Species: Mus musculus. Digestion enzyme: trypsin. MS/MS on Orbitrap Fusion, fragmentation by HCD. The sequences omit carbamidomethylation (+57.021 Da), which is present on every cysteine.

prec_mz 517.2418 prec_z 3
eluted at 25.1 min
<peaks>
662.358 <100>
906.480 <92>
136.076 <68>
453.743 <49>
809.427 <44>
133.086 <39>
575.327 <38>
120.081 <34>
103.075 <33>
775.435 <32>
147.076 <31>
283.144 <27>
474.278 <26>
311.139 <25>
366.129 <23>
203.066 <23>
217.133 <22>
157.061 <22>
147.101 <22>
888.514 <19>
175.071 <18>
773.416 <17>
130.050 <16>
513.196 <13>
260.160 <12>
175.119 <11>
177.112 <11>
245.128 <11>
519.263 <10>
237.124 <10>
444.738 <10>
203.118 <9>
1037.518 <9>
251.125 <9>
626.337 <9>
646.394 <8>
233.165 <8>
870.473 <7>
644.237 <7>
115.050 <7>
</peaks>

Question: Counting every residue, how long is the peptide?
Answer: Its length is 12 residues.

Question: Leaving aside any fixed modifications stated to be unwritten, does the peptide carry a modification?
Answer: Yes. On the peptide: a diglycine remnant of ubiquitin on K11.

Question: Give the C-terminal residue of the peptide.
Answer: Arginine, i.e. R.

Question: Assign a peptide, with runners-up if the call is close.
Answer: SDYFMPFSTGK(gg)R
ID confidence: secure
Alternatives: none in contention

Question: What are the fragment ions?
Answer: {"F immonium": 120.081, "Y immonium": 136.076, "a2": 175.071, "y1": 175.119, "b2": 203.066, "internal PF-CO": 217.133, "internal PF": 245.128, "internal YF-CO": 283.144, "internal YF": 311.139, "b3": 366.129, "y7-H2O²⁺": 444.738, "y7²⁺": 453.743, "y3": 474.278, "b4": 513.196, "y8²⁺": 519.263, "y4": 575.327, "b5": 644.237, "y5": 662.358, "y6": 809.427, "y7": 906.480, "y8": 1037.518}

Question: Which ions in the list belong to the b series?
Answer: b2, b3, b4 and b5.

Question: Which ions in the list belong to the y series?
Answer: y1, y3, y4, y5, y6, y7 and y8.